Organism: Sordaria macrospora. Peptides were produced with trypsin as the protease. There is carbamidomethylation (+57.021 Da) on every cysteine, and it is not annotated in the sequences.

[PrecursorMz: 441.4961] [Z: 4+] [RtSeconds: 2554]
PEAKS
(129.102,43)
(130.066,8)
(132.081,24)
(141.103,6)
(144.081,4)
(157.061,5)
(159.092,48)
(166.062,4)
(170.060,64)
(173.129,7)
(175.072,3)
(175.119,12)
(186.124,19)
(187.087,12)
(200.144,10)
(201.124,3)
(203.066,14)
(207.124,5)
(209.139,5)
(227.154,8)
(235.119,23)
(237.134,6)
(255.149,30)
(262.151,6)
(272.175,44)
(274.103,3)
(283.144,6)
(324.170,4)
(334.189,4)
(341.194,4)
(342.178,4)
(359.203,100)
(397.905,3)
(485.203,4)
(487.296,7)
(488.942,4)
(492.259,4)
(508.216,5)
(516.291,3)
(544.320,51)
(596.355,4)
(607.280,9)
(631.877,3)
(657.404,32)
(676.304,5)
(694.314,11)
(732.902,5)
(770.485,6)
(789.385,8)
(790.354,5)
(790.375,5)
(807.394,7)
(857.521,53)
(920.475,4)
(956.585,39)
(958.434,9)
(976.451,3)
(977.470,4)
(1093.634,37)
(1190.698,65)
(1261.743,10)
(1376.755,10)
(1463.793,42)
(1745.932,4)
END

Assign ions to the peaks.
{"y1 +R": 175.119, "y2 +S": 262.151, "y3 +P": 359.203, "y4 +K": 487.296, "y5 +G": 544.320, "y6 +L": 657.404, "y7 +I": 770.485, "y8 +S": 857.521, "y9 +V": 956.585, "y10 +H": 1093.634, "y11 +P": 1190.698, "y12 +A": 1261.743, "y13 +D": 1376.755, "y14 +S": 1463.793, "y3-H2O": 341.194, "y3-NH3": 342.178, "a2": 272.175, "int(IS-CO)": 173.129, "int(SD-CO)": 175.072, "int(GK)": 186.124, "int(IS)": 201.124, "int(SD)": 203.066, "int(PH-CO)": 207.124, "int(HV-CO)": 209.139, "int(PH)": 235.119, "int(HV)": 237.134, "int(SDA)": 274.103, "int(PHV)": 334.189, "immonium W": 159.092}

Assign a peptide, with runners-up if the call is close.
WISDAPHVSILGKPSR [99%]

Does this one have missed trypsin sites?
Missed cleavages: none.

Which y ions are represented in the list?
y1, y2, y3, y4, y5, y6, y7, y8, y9, y10, y11, y12, y13 and y14.

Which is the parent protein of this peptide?
Presequence protease, mitochondrial (SMACR_03974, A0A8S9A2H5), residues 443 to 458.

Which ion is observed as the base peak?
Ion y3 is the peak at m/z 359.203: the last 3 residues (PSR), charge 1+.